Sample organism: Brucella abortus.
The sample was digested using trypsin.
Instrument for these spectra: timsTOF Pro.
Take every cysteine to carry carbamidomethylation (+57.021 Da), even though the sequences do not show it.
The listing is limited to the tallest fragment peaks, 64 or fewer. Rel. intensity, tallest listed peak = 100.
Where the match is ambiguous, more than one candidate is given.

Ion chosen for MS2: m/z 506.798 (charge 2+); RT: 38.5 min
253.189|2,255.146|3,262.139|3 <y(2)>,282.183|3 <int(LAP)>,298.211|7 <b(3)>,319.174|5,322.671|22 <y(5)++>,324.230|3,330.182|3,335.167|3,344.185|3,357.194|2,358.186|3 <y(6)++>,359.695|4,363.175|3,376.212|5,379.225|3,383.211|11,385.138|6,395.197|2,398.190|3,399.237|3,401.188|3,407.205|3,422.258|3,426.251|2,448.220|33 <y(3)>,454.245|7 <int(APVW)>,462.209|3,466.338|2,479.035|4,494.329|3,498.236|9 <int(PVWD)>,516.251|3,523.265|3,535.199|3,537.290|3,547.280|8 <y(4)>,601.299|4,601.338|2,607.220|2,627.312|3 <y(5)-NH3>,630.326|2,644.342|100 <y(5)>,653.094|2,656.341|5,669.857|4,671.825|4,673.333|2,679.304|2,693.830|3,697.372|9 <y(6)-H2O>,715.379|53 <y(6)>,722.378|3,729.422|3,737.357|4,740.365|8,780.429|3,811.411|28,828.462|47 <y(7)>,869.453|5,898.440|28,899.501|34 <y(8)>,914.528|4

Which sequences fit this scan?
LALAPVWDK 0.99

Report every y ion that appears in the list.
y2, y3, y4, y5, y6, y7 and y8.

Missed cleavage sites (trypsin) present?
Count: 0.

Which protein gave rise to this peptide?
Erythritol kinase (eryA, Q2YIQ1), residues 507 to 515.

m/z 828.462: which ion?
m/z 828.462 is labelled y(7), which refers to the last 7 residues (LAPVWDK), charge 1+.